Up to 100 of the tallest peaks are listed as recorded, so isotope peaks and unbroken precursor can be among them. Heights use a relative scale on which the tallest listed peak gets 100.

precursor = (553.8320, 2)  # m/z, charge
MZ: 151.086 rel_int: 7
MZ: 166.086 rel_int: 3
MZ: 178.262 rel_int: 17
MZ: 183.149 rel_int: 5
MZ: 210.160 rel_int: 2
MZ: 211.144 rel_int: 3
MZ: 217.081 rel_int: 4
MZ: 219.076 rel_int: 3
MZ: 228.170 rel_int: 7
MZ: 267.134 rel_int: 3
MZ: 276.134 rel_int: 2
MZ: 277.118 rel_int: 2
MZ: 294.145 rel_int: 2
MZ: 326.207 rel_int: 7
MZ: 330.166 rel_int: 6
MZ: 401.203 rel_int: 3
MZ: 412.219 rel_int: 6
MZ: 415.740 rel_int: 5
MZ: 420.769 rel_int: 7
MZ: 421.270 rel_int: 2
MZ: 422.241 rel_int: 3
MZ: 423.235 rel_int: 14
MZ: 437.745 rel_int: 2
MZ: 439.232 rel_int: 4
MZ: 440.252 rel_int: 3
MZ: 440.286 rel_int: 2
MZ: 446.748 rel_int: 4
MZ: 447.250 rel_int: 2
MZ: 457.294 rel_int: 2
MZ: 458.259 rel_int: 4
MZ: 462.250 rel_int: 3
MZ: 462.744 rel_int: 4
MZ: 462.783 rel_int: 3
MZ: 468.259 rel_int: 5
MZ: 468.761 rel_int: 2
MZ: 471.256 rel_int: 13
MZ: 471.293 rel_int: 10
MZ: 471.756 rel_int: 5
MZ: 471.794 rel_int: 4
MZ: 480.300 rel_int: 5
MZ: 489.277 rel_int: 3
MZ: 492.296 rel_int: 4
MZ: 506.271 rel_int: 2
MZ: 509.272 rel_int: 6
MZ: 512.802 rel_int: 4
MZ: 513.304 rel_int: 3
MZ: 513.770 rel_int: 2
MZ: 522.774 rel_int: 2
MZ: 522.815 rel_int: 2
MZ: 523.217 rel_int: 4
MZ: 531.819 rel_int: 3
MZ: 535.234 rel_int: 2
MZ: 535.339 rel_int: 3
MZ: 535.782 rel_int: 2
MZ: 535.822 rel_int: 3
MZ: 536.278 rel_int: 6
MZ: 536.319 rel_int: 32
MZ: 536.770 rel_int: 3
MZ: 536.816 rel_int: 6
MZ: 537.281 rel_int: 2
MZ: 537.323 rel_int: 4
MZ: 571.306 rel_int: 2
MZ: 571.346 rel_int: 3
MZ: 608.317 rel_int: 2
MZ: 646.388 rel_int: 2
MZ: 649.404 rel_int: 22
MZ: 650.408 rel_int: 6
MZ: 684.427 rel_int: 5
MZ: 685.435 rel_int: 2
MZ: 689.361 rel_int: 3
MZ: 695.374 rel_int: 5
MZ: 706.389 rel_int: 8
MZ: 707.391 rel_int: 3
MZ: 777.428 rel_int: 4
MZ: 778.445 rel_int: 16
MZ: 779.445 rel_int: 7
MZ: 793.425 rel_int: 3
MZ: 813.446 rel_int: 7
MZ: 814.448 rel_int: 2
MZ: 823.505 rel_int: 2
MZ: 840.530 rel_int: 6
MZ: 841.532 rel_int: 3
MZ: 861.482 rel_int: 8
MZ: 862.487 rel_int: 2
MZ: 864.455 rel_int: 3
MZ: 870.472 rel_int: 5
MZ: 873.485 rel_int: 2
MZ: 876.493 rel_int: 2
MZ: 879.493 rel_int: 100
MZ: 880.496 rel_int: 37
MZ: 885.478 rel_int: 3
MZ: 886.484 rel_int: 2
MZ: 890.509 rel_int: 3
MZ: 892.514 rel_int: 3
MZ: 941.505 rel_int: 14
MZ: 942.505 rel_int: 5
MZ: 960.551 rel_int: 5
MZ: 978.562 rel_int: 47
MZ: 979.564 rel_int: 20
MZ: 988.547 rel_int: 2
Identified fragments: {"166.086": "y1", "210.160": "b2-H2O", "211.144": "b2-NH3", "228.170": "b2", "267.134": "y2", "420.769": "b7^2", "421.270": "b7^2 13C", "423.235": "y3", "440.252": "y7^2", "458.259": "b4", "462.783": "b8-NH3^2", "471.293": "b8^2", "471.794": "b8^2 13C", "536.319": "y4", "571.346": "b5", "649.404": "y5", "650.408": "y5 13C", "684.427": "b6", "685.435": "b6 13C", "778.445": "y6", "779.445": "y6 13C", "823.505": "b7-NH3", "840.530": "b7", "841.532": "b7 13C", "861.482": "y7-H2O", "862.487": "y7-H2O 13C", "879.493": "y7", "880.496": "y7 13C", "960.551": "y8-H2O", "978.562": "y8", "979.564": "y8 13C"}
Top candidate: KVTELLRTF
Confidence: high
Precursor mass error: -0.1 ppm
Share of listed intensity explained: 58%
Backbone bonds with an ion: 8 of 8
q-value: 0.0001
Protein's organism: Homo sapiens
Order not shown by the fragments: none
Looks chimeric with: LESVVQERF, charge 2, m/z 553.80; its peaks: b3 330.166, y6 777.428, y7 864.455, b8 941.505

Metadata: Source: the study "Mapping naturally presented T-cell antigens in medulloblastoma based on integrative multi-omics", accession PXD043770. Source organism: Homo sapiens. Recorded for this sample: material: brain tumor tissue; clinical group: medulloblastoma; extract: HLA class I immunoprecipitation (W6/32). Protease digestion: not performed. The spectra come from Orbitrap Fusion Lumos, and fragmentation was by CID.